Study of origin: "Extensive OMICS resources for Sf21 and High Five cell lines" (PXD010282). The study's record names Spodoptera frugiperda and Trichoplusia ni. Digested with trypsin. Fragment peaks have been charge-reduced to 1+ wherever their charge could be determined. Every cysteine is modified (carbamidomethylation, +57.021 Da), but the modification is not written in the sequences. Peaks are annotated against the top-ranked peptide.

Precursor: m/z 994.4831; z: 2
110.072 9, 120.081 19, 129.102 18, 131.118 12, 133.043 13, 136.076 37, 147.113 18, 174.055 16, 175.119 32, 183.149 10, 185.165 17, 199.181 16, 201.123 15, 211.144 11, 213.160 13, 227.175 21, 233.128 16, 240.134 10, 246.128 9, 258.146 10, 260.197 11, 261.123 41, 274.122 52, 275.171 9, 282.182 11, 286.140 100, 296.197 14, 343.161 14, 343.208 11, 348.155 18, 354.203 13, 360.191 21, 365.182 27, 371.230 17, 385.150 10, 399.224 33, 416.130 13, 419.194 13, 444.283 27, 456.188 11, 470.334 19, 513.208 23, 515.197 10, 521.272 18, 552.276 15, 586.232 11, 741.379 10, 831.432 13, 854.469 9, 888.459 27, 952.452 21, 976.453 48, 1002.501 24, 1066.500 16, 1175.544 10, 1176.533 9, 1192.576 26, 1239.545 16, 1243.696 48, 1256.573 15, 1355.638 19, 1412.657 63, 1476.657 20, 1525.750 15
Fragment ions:
imm. F: 120.081
imm. Y: 136.076
y(1): 175.119
a(3): 258.146
b(3): 286.140
a(4): 371.230
b(4): 399.224
y(4): 552.276
y(7)-CH4SO: 831.432
y(8)-CH4SO: 888.459
y(8): 952.452
y(9)-CH4SO: 1002.501
y(9): 1066.500
y(10)-CH4SO: 1192.576
y(10)-NH3: 1239.545
y(10): 1256.573
y(11)-CH4SO: 1355.638
y(12)-CH4SO: 1412.657
y(12): 1476.657
y(13)-CH4SO: 1525.750
ID: GDLLLGYW(+3.99)NGPVM(+15.99)TFER
Estimated probability: 85%
Alternatives: anything else 15%
Molecular formula: C90H134N22O27S
Backbone bonds with an ion: 8 of 16
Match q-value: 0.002
Measured neutral mass: 1986.952 Da